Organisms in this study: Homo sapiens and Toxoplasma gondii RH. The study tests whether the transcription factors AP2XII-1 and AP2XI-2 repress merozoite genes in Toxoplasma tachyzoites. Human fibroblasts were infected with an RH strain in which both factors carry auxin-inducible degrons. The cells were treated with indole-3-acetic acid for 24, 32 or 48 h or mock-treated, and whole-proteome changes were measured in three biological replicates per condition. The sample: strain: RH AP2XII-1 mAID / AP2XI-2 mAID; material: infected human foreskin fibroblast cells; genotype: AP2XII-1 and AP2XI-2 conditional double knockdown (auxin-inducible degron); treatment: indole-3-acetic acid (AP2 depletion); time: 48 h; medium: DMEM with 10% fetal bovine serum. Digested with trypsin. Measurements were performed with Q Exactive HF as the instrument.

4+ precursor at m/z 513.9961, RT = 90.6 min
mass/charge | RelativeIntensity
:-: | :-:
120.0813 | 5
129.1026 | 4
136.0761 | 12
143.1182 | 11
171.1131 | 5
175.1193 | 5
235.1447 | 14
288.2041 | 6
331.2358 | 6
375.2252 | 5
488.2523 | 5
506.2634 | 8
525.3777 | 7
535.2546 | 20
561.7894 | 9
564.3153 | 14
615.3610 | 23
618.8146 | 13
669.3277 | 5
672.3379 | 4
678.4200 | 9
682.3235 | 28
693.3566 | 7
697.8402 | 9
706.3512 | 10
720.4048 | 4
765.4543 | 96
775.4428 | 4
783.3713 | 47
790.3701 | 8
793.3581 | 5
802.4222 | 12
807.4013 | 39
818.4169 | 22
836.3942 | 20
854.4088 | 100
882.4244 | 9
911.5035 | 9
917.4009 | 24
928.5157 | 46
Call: KSPC[Carbamidomethyl]GEGTNTWDRFELR
Confidence: good
Modifications: carbamidomethylation on C4 | Calculated mass: 2051.9483 Da | Precursor mass error: +3.4 ppm | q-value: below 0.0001 | Order not fixed by the main ion series: K1-E6, T10-D12, F14-E15
Fragment annotation: 175.1193 [y1], 288.2041 [y2], 564.3153 [y4], 720.4048 [y5], 561.7894 [y8^2], 618.8146 [y9^2], 669.3277 [y10^2], 697.8402 [y11^2], 818.4169 [y6-NH3], 120.0813 [imm. F]
Probable co-eluting peptide: GLATFC[Carbamidomethyl]LDK (2+, m/z 512.76): 171.1131 [b2], 375.2252 [y3], 535.2546 [y4], 682.3235 [y5], 783.3713 [y6], 854.4088 [y7]